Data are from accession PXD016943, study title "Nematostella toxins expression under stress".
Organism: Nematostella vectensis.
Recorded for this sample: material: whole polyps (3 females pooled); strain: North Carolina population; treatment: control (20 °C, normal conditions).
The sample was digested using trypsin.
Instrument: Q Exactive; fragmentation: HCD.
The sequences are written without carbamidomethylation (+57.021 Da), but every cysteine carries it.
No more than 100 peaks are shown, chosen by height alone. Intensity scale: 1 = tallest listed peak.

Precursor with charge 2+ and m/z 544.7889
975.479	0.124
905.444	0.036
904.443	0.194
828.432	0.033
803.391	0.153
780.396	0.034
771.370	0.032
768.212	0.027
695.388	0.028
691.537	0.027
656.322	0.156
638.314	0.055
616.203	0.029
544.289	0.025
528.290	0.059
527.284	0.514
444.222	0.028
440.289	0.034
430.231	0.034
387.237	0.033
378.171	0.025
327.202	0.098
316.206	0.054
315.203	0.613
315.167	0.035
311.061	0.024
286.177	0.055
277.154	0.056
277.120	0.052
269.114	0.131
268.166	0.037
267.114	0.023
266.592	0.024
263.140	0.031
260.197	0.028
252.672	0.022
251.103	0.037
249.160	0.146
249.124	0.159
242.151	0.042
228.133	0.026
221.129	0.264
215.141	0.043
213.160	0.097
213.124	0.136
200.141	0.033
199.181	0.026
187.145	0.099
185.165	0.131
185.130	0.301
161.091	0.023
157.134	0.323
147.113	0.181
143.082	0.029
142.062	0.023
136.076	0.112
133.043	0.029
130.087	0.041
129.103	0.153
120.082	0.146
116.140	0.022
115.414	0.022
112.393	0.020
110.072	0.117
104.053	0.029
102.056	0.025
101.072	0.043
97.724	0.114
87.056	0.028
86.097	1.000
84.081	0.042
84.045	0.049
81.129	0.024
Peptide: LATFEPDPAK (confidence 99%)
PTMs: none; Chemical formula: C50H77N11O16; Calculated monoisotopic mass: 1087.5550 Da; Mass error: +7.6 ppm
Fragment annotation: immonium L/I = 86.097, y3 = 315.203, y5 = 527.284, a2 = 157.134, b2 = 185.130, TF-CO internal = 221.129, y8 = 904.443, y1 = 147.113, TF internal = 249.124, y6 = 656.322, y1-H2O = 129.103, y7 = 803.391, immonium F = 120.082, y9 = 975.479, y5 isotope = 528.290, y6-H2O = 638.314, b3 = 286.177, y3 isotope = 316.206, FE internal = 277.120, immonium E-H2O = 84.045, immonium K-NH3 = 84.081, y1-NH3 = 130.087, b3-H2O = 268.166, y8 isotope = 905.444, y4 = 430.231, y2-H2O = 200.141, immonium E = 102.056